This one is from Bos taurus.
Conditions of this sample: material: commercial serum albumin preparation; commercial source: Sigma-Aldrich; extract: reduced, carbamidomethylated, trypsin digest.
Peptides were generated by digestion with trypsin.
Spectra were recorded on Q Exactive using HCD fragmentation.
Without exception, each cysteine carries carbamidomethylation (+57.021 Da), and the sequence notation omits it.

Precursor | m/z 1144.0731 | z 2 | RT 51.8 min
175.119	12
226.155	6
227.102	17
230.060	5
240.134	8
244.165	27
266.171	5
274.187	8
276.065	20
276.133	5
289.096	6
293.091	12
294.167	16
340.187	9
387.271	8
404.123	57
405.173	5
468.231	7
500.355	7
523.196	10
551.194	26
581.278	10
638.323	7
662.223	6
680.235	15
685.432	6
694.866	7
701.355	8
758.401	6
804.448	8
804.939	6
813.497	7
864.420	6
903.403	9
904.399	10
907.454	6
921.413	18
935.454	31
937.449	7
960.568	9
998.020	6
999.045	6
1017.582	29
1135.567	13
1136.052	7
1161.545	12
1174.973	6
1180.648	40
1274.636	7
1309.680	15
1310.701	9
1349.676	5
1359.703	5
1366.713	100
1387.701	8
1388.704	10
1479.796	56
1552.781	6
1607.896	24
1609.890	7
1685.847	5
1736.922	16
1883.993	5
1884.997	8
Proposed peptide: CDQFEKLGEYGFQNALIVR
Posterior probability: 99%
Runners-up: none in contention
Modifications: only the fixed ones | Chemical formula: C102H155N27O31S | Monoisotopic mass: 2286.1103 Da | Precursor error: +9.3 ppm | Intensity explained: 63% | Bond coverage: 16 of 18 | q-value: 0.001 | Source protein: Albumin (ALB, P02769) | Organism: Bos taurus | Residues the ladder does not order: C1-D2, N14-A15
Explained peaks: y12 at 1366.713, b3 at 404.123, y13 at 1479.796, y10 at 1180.648, y9 at 1017.582, b4 at 551.194, y14 at 1607.896, b2 at 276.065, b7 at 921.413, y15 at 1736.922, y11 at 1309.680, b5 at 680.235, y1 at 175.119, a4 at 523.196, b7-H2O isotope at 904.399, b7-H2O at 903.403, y8 at 960.568, y14++ at 804.448, y16 isotope at 1884.997, y2 at 274.187, y3 at 387.271, y4 at 500.355, y7 at 813.497, y17-NH3++ at 998.020, y6 at 685.432, b5-H2O at 662.223, internal-QF at 276.133, y16 at 1883.993, y12-NH3 at 1349.676